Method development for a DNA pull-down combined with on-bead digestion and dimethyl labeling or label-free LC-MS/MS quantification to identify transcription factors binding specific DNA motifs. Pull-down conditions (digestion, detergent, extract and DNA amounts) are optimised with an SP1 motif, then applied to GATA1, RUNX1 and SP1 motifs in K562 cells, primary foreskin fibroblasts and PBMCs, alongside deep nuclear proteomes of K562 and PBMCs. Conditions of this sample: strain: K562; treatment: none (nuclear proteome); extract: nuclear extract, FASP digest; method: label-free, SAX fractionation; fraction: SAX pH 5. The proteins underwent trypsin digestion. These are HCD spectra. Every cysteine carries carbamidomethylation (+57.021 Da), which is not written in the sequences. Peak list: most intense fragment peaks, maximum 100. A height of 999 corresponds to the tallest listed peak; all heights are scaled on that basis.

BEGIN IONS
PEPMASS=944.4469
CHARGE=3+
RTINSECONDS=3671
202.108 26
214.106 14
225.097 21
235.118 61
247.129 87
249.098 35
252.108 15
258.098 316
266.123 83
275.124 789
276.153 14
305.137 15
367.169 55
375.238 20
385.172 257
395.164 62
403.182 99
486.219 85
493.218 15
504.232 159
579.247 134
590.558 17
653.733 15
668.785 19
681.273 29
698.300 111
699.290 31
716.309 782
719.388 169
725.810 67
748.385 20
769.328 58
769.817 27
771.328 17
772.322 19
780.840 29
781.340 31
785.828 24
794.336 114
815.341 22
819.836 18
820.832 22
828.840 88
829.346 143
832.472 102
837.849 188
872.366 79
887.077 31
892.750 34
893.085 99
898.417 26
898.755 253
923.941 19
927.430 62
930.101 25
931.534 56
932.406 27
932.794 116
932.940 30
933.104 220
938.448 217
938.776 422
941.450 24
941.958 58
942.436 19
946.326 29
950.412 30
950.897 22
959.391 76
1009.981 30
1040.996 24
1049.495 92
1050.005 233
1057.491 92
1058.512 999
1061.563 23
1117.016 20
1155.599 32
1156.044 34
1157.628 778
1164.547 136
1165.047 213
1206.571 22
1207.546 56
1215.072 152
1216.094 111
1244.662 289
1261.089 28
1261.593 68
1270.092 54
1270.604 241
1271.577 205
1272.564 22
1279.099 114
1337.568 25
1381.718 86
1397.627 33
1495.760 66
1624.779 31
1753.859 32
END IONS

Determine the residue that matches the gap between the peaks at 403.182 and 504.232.
Observed 101.050, residue mass 101.048, matched to threonine (T).

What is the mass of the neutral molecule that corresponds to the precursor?
The m/z less the proton mass (1.00728), all multiplied by 3, is 2830.319 Da.

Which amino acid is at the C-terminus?
The residue is arginine (R).

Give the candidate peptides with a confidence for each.
HHQTPDPHQEENHSPEVIGTWSLR
Est. probability: 0.99

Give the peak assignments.
int. HS (225.097); int. PH (235.118); a_2 (247.129); int. NH (252.108); int. HQ (266.123); b_2 (275.124); int. HQT (367.169); y_3 (375.238); b_3-H2O (385.172); int. HQE (395.164); b_3 (403.182); b_4-H2O (486.219); b_4 (504.232); b_11++ (668.785); b_6-H2O (698.300); b_6-NH3 (699.290); b_6 (716.309); y_6 (719.388); b_12++ (725.810); y_13++ (748.385); b_13-NH3++ (785.828); b_13++ (794.336); b_14-H2O++ (828.840); b_14-NH3++ (829.346); y_7 (832.472); b_14++ (837.849); y_23+++ (898.755); y_8 (931.534); b_8-H2O (932.406); y_16-NH3++ (932.940); precursor-H2O+++ (938.448); precursor-NH3+++ (938.776); y_16++ (941.450); b_8 (950.412); b_16++ (950.897); y_17++ (1009.981); y_18-H2O++ (1049.495); y_18-NH3++ (1050.005); y_18++ (1058.512); y_20-NH3++ (1156.044); y_10 (1157.628); y_20++ (1164.547); y_20++ isotope (1165.047); y_21-NH3++ (1206.571); y_21++ (1215.072); y_11 (1244.662); y_22-H2O++ (1270.092); y_22-NH3++ (1270.604); b_22++ (1272.564); y_22++ (1279.099); y_12 (1381.718); y_13 (1495.760); y_15 (1753.859)